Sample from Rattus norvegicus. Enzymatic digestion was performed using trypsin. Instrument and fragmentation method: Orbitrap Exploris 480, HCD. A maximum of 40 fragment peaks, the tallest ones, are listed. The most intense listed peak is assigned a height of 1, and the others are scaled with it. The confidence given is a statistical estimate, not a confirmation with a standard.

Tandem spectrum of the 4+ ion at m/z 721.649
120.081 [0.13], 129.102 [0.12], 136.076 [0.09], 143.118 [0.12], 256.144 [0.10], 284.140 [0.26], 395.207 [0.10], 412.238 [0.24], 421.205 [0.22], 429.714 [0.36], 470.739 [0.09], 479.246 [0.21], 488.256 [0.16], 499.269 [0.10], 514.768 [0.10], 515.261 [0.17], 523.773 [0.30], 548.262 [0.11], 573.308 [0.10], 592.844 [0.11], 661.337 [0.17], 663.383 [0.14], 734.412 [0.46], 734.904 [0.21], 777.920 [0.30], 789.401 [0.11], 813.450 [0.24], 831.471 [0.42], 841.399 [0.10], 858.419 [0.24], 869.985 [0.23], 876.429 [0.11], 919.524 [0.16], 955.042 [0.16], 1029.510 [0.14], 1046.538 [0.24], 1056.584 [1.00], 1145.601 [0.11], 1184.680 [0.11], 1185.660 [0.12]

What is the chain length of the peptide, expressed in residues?
27 amino acid residues.

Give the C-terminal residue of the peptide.
Lysine [K].

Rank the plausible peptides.
QHAPNLQSVAVLASPWKPQPAGAFQLK (99%)

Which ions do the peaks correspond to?
120.081 → immonium F
129.102 → y1-18
256.144 → int PW-28
284.140 → int PW
395.207 → b7^2
412.238 → int PWK
429.714 → b8-18^2
479.246 → b9-18^2
488.256 → b9^2
499.269 → int SPWK
514.768 → b10-18^2
515.261 → b10-17^2
523.773 → b10^2
548.262 → b5
573.308 → b11^2
592.844 → y11^2
661.337 → b6
663.383 → y6
734.412 → y7
777.920 → y14^2
789.401 → b7
813.450 → y15^2
831.471 → y8
858.419 → b8-18
869.985 → y16^2
876.429 → b8
919.524 → y17^2
955.042 → y18^2
1029.510 → b10-17
1046.538 → b10
1056.584 → y10
1145.601 → b11
1184.680 → y11

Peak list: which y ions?
y6, y7, y8, y10, y11, y14, y15, y16, y17 and y18.

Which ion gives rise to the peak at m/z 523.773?
m/z 523.773 is due to b10^2, that is, the first 10 residues (QHAPNLQSVA), charge 2+.

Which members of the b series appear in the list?
b5, b6, b7, b8, b9, b10 and b11.